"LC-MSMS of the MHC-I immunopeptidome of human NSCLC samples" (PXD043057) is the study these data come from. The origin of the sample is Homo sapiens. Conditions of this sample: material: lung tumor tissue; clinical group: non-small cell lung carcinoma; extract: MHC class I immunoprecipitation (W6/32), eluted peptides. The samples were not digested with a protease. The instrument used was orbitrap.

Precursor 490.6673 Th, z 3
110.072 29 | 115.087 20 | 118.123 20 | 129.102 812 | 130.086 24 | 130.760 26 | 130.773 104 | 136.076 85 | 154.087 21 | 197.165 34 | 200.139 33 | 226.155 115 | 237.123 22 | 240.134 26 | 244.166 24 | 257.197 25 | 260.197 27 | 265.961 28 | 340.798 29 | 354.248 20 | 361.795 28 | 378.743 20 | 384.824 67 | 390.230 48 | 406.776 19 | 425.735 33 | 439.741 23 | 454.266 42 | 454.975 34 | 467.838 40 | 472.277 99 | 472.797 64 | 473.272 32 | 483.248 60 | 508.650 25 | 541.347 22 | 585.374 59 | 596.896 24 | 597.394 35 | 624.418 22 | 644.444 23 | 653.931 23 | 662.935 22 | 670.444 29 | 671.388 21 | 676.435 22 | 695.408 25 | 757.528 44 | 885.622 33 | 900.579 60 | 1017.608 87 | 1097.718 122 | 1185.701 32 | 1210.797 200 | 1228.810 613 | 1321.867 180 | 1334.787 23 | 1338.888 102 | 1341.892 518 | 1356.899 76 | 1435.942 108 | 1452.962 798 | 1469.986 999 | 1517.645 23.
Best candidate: KISQKKLKKQKL
Estimated probability: 0.99
Molecular formula: C67H128N20O16; Precursor error: -1.1 ppm; Explained intensity: 44%; Cleavages seen: 7 of 11; Measured neutral mass: 1468.980 Da; Order not shown by the fragments: S3-K5, K8-Q10
Peak labels: 1469.99 (parent), 1228.81 (y10), 1341.89 (y11), 1210.80 (b10), 1321.87 (b11-NH3), 1338.89 (b11), 585.37 (b5), 757.53 (y6), 597.39 (b10-NH3^2+), 885.62 (y7), 260.20 (y2), 596.90 (b10-H2O^2+), 644.44 (y5), 662.94 (y11-NH3^2+)